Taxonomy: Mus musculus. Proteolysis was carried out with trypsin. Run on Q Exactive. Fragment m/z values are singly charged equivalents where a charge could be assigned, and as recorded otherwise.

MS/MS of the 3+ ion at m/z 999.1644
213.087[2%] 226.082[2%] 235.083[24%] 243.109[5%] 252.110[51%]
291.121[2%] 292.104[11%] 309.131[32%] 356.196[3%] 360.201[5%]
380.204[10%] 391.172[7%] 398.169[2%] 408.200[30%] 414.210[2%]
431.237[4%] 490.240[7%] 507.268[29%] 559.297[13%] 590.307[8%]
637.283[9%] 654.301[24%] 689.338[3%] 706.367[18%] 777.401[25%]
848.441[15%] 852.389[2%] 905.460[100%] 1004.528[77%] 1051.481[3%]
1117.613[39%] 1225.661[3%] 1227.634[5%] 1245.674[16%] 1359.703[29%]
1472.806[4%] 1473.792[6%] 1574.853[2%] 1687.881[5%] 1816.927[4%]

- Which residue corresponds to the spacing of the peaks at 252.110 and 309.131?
  The spacing of 57.021 matches glycine (G), whose residue mass is 57.021.

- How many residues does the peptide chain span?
  Its length is 29 residues.

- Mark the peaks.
  360.201 is y3 +GQR, 431.237 is y4 +A, 559.297 is y6 +GA, 706.367 is y7 +F, 777.401 is y8 +A, 848.441 is y9 +A, 905.460 is y10 +G, 1004.528 is y11 +V, 1117.613 is y12 +L, 1245.674 is y13 +Q, 1359.703 is y14 +N, 1472.806 is y15 +L, 1687.881 is y17 +NT, 1816.927 is y18 +E, 252.110 is b2 +NH, 309.131 is b3 +G, 408.200 is b4 +V, 507.268 is b5 +V, 654.301 is b6 +M(+15.99), 414.210 is y4-NH3, 689.338 is y7-NH3, 235.083 is b2-NH3, 291.121 is b3-H2O, 292.104 is b3-NH3, 391.172 is b4-NH3, 490.240 is b5-NH3, 590.307 is b6-CH4SO, 637.283 is b6-NH3, 380.204 is a4, 213.087 is internal PD, 243.109 is internal NQ, 356.196 is internal LNQ, 398.169 is internal PDAN

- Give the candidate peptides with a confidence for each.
  * NHGVVM(+15.99)PDANKENTLNQLVGAAFGAAGQR	very strong